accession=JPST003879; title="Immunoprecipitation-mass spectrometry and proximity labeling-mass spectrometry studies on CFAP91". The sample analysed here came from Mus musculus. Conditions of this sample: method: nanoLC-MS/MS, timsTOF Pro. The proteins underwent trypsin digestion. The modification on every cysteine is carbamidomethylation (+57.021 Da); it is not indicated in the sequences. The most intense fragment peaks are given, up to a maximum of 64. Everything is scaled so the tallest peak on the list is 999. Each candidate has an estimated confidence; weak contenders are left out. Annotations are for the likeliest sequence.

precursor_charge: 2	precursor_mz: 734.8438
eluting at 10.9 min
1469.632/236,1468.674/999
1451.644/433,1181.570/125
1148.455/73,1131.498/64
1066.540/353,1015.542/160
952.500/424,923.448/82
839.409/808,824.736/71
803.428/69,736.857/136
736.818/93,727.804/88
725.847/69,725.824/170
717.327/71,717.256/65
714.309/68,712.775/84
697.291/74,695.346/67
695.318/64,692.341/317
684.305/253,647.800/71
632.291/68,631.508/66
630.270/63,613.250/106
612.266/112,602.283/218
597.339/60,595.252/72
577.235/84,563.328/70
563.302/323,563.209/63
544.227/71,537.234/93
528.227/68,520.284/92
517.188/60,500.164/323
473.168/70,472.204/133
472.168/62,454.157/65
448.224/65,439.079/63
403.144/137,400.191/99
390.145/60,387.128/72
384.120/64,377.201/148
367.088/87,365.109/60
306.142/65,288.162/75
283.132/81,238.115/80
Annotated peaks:
- y3 +TEK, 377.201
- y5 +SV, 563.302
- y6 +E, 692.341
- y7 +F, 839.409
- y8 +L, 952.500
- y9 +N, 1066.540
- y10 +D, 1181.570
- b4, 403.144
- b5 +N, 517.188
- b6 +L, 630.270
- b5-NH3, 500.164
- b6-H2O, 612.266
- b6-NH3, 613.250
- parent-H2O 2+, 725.847
- parent, 1468.674
- EDNL internal, 472.204
Putative peptide: TGEDNLFESVTEK
Probability correct: 99%
Other contenders: none close
Modified residues: none
Monoisotopic mass: 1467.6729 Da
Backbone bonds with an ion: 7 of 12
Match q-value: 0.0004
Protein match: Meiosis-specific coiled-coil domain-containing protein MEIOC (Meioc, A2AG06)
Protein positions: 574-586
Protein's organism: Mus musculus